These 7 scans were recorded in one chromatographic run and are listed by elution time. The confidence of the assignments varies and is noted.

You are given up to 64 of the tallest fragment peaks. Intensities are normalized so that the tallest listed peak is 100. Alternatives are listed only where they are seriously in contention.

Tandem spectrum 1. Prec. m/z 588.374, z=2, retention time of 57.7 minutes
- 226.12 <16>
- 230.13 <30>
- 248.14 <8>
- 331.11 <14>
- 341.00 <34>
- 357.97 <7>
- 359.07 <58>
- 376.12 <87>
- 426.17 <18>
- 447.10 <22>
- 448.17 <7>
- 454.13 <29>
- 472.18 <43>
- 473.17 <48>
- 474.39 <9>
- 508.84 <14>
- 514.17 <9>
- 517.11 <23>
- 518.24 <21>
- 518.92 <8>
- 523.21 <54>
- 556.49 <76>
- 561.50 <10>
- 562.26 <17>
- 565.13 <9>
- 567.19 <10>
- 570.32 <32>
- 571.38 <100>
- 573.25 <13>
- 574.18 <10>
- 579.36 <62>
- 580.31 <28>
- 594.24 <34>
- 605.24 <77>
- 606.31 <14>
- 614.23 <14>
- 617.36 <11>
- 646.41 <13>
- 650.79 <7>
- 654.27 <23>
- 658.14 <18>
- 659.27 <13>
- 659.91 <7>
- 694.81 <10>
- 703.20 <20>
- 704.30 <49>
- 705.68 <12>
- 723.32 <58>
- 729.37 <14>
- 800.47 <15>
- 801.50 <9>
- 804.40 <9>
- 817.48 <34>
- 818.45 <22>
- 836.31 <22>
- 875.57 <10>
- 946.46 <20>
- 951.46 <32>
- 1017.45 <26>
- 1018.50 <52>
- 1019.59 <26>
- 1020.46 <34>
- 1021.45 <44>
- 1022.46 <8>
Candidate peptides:
1) (+229.16)-ELVSAAK(+229.16), 0.70
2) (+229.16)-EIVSAAK(+229.16), 0.25
Peak annotations (first sequence):
571.38 → b3
376.12 → y1
605.24 → y4
579.36 → precursor-H2O 2+
359.07 → b1
704.30 → y5
472.18 → b2
817.48 → y6
454.13 → b2-H2O
818.45 → y6 isotope
447.10 → y2
518.24 → y3
658.14 → b4
800.47 → b6 or y6-NH3
729.37 → b5
331.11 → a1
606.31 → y4 isotope
448.17 → y2 isotope

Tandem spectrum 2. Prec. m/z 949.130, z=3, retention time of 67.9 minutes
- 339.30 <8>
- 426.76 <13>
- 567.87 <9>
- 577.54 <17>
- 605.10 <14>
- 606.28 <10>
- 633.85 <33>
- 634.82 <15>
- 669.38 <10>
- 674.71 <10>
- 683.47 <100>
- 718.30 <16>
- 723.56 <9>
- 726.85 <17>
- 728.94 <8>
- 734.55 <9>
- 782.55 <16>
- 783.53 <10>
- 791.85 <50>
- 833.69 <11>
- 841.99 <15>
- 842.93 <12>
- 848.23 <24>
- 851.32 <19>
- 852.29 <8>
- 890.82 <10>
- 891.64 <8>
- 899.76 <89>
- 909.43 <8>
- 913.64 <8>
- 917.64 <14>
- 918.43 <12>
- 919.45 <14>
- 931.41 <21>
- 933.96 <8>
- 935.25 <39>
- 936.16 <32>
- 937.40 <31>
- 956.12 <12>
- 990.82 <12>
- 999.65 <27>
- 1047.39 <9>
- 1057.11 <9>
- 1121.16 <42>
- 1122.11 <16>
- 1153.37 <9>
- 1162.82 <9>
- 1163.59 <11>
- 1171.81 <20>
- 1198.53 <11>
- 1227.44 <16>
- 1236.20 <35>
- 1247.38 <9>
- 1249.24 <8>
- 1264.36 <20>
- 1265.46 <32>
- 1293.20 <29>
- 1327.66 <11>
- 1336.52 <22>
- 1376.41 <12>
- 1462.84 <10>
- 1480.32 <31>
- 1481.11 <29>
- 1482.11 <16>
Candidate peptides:
1) (+229.16)-ALHTAQVSDNVSETDISNETQNSR, 0.99
Peak annotations:
683.47 → b11 2+
899.76 → b15 2+
791.85 → b13 2+
1121.16 → b19 2+
935.25 → y8
633.85 → b10 2+
1480.32 → y13
999.65 → b17 2+
848.23 → y7
1336.52 → b23 2+
1264.36 → y11
851.32 → b6
726.85 → b12 2+
841.99 → b14 2+
605.10 → y5
956.12 → b16 2+
1376.41 → y12-NH3
1247.38 → y11-NH3
1047.39 → b18-H2O 2+
852.29 → b6 isotope

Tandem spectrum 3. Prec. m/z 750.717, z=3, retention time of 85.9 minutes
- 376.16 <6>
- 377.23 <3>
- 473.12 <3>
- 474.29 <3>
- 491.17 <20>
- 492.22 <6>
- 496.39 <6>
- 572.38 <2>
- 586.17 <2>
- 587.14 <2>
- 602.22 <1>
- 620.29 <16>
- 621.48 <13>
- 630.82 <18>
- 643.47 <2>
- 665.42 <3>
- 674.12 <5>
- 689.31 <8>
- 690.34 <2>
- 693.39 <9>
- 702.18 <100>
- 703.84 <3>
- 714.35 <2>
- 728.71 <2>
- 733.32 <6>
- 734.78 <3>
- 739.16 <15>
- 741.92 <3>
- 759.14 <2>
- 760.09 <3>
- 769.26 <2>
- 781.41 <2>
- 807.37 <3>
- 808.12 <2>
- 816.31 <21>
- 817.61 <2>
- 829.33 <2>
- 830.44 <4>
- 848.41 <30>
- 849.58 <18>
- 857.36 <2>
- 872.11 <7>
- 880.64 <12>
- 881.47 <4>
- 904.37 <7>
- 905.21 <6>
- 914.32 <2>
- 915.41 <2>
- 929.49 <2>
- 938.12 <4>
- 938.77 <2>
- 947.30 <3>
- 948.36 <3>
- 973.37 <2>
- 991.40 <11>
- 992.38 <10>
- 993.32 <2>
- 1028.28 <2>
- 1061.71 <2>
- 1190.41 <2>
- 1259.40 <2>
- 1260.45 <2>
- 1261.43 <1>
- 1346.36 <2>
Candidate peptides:
1) (+229.16)-MQAESQSPTNVDLEDK(+229.16), 0.99
Peak annotations:
702.18 → b11 2+
848.41 → y5
816.31 → b13 2+
491.17 → y2
630.82 → y9 2+
849.58 → y5 isotope
620.29 → y3
880.64 → b14 2+
991.40 → b7
689.31 → b4
904.37 → b6
376.16 → y1
733.32 → y4
492.22 → y2 isotope
938.12 → b15 2+
830.44 → y5-H2O
973.37 → b7-H2O
781.41 → y12 2+
690.34 → b4 isotope

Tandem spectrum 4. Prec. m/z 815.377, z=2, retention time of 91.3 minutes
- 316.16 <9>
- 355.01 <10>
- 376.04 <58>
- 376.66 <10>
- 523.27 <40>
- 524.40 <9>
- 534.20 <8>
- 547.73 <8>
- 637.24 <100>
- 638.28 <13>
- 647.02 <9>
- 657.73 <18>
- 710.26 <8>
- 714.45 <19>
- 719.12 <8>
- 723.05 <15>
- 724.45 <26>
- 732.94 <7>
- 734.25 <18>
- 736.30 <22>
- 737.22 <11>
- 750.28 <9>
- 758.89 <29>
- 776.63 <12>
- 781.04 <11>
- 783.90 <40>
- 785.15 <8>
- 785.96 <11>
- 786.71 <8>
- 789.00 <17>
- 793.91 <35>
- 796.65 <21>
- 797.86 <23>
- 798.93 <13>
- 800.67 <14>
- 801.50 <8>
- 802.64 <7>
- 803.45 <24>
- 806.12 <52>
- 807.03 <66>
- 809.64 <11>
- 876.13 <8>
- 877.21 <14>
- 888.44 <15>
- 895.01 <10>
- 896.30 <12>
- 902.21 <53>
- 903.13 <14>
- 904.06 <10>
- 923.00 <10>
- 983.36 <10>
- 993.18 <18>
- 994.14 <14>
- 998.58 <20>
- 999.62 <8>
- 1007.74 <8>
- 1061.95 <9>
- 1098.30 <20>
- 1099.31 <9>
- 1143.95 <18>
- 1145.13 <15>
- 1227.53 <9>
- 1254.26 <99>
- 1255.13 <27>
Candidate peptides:
1) (+42.01)-AAMSEDSC(+57.02)VNFK(+229.16), 0.99
Peak annotations:
637.24 → y3
1254.26 → b11
807.03 → precursor-NH3 2+
376.04 → y1
806.12 → precursor-H2O 2+
523.27 → y2
758.89 → y11 2+
1255.13 → b11 isotope
736.30 → y4
1098.30 → y7
657.73 → y9 2+
993.18 → b9
734.25 → b7
994.14 → b9 isotope
638.28 → y3 isotope
896.30 → y5
737.22 → y4 isotope
983.36 → y6
524.40 → y2 isotope
1227.53 → y8
1099.31 → y7 isotope
316.16 → b3
647.02 → b6
876.13 → b8-H2O
719.12 → y4-NH3

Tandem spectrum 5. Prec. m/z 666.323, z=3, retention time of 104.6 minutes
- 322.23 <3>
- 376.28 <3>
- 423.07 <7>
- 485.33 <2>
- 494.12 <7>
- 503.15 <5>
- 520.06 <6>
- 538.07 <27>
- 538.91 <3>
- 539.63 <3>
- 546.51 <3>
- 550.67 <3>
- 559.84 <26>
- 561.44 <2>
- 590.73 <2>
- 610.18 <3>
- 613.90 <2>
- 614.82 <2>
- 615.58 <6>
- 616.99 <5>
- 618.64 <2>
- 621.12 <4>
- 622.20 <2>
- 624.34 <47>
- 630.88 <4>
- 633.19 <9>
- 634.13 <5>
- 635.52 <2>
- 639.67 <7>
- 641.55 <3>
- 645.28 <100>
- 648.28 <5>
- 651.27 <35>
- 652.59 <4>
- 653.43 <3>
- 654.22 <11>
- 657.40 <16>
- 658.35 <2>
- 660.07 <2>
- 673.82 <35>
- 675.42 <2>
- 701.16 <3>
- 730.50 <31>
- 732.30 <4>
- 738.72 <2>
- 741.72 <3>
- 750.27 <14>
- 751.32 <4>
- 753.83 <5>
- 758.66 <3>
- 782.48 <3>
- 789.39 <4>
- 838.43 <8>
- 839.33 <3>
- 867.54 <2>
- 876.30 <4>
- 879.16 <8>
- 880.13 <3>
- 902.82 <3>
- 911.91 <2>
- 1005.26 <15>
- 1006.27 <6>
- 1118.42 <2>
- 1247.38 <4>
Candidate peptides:
1) (+229.16)-C(+57.02)NLDGSELEVIDTM(+15.99)R, 0.99
Peak annotations:
624.34 → b9 2+
673.82 → b10 2+
651.27 → y5
730.50 → b11 2+
538.07 → y4
559.84 → b8 2+
1005.26 → b7
750.27 → y6
633.19 → y11 2+ or y5-H2O
879.16 → y7
838.43 → b13 2+
423.07 → y3
520.06 → y4-H2O
1006.27 → b7 isotope
503.15 → b7 2+
751.32 → y6 isotope
876.30 → b6
880.13 → y7 isotope
538.91 → y4 isotope
1118.42 → b8
911.91 → b14 2+

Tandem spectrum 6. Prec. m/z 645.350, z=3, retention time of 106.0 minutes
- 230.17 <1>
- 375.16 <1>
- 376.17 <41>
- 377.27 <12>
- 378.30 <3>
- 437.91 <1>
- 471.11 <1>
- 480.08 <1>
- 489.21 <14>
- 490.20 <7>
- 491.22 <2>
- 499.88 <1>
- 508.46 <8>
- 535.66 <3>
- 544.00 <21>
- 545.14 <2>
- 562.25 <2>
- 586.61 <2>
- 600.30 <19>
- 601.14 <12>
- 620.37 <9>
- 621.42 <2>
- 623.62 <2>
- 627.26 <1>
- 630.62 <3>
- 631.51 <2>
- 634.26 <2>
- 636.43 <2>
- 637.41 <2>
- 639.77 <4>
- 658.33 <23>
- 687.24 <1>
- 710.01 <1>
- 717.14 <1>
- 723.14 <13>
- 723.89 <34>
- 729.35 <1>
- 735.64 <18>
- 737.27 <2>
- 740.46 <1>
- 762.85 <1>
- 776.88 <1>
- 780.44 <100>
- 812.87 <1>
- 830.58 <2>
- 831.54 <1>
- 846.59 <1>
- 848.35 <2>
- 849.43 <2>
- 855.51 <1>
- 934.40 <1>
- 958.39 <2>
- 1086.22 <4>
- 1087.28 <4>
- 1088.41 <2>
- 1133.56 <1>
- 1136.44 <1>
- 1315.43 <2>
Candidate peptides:
1) (+229.16)-VEEENQGAIDMIK(+229.16), 0.99
Peak annotations:
376.17 → y1
544.00 → b8 2+ or y8-H2O 2+
600.30 → b9 2+
735.64 → y4
489.21 → y2
723.14 → b11 2+
377.27 → y1 isotope
620.37 → y3
508.46 → b7 2+
1086.22 → b8
848.35 → y5
958.39 → b6
621.42 → y3 isotope

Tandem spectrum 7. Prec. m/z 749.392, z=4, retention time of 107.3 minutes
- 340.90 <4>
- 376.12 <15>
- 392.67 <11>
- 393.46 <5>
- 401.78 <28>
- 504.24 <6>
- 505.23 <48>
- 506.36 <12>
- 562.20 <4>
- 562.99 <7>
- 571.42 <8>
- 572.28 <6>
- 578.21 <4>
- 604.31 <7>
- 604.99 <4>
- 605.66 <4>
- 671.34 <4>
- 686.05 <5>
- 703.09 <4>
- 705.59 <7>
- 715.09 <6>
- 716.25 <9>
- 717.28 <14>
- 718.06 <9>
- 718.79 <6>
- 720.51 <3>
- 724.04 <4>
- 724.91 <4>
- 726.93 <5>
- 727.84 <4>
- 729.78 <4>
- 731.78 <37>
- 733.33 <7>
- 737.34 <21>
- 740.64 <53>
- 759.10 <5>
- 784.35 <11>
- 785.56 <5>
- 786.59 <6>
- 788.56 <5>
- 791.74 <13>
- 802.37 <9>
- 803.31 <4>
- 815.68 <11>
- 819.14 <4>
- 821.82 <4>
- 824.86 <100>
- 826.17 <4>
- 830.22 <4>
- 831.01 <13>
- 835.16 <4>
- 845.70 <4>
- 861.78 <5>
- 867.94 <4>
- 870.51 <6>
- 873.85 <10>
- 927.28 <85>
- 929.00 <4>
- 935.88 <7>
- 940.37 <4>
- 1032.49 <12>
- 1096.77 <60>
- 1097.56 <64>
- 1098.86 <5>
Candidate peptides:
1) (+229.16)-ENTSGSSSLDQVHPALPNEPTVEK(+229.16), 0.99
Peak annotations:
927.28 → b16 2+
1096.77 → b19 2+
505.23 → y2
401.78 → y5 2+
376.12 → y1
506.36 → y2 isotope
1032.49 → b18 2+
784.35 → y5-H2O
802.37 → y5
604.31 → y3
870.51 → b15 2+
803.31 → y5 isotope

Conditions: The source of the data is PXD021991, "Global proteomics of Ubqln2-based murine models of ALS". Species in the dataset: Homo sapiens and Mus musculus. Experimental condition: material: hippocampus; tmt channels: Ubqln2 knockout and wild type littermates mixed; method: TMT10-plex SPS-MS3, Orbitrap Fusion; fraction: 8. Enzyme used for proteolysis: trypsin. Fragmented by CID. Expect fragment mass errors of up to 0.5 m/z.